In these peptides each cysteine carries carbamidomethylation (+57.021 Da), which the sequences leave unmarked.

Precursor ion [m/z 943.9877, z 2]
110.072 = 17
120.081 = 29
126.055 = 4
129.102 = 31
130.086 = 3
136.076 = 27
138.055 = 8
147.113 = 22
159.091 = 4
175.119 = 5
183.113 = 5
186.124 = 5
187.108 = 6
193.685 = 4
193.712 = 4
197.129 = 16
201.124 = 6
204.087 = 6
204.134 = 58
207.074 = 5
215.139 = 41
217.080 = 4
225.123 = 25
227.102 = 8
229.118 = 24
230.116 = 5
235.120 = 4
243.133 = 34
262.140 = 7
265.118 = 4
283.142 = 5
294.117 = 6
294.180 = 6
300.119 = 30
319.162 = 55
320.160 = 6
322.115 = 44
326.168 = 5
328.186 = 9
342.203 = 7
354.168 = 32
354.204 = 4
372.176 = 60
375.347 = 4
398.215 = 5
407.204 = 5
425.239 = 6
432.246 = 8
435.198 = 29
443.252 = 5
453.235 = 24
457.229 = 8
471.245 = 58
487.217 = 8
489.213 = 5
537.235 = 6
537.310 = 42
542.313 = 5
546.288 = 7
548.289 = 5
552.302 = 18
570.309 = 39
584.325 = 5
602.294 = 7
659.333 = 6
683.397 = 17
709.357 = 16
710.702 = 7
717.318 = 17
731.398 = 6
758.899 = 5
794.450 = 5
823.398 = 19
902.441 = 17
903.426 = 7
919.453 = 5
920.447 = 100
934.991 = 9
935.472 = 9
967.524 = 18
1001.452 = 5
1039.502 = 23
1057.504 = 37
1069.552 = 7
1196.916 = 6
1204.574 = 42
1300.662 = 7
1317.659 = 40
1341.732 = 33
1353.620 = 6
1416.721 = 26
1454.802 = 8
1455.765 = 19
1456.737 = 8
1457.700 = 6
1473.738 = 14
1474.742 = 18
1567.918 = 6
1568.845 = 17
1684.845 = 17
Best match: EIEVVLFHPNYNIN(deam)GK
Match probability: 99%
Modified residues: deamidation on N14
Precursor error: +1.8 ppm
Matched intensity: 64%
Cleavages seen: 14 of 15
Species: Homo sapiens
Measured neutral mass: 1885.961 Da
Peak assignments: imm H = 110.072, imm F = 120.081, y(1)-H2O = 129.102, y(1)-NH3 = 130.086, imm Y = 136.076, y(1) = 147.113, y(2)-H2O = 186.124, y(2)-NH3 = 187.108, int(EV-CO) = 201.124, y(2) = 204.134, a(2) = 215.139, b(2)-H2O = 225.123, int(EV) = 229.118, int(HP) = 235.120, b(2) = 243.133, y(3) = 319.162, int(EVV) = 328.186, int(IEV) = 342.203, b(3)-H2O = 354.168, b(3) = 372.176, y(4) = 432.246, a(4) = 443.252, b(4)-H2O = 453.235, b(4) = 471.245, int(PNYN) = 489.213, y(5) = 546.288, b(5)-H2O = 552.302, b(5) = 570.309, int(PNYNI) = 602.294, y(11)^2 = 659.333, b(6) = 683.397, y(6) = 709.357, int(PNYNIN(deam)) = 717.318, y(7) = 823.398, y(8)-NH3 = 903.426, y(8) = 920.447, precursor-NH3^2 = 935.472, b(8) = 967.524, y(9) = 1057.504, y(10) = 1204.574, y(11) = 1317.659, y(12) = 1416.721

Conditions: The sample derives from Homo sapiens. Precursors were fragmented using HCD.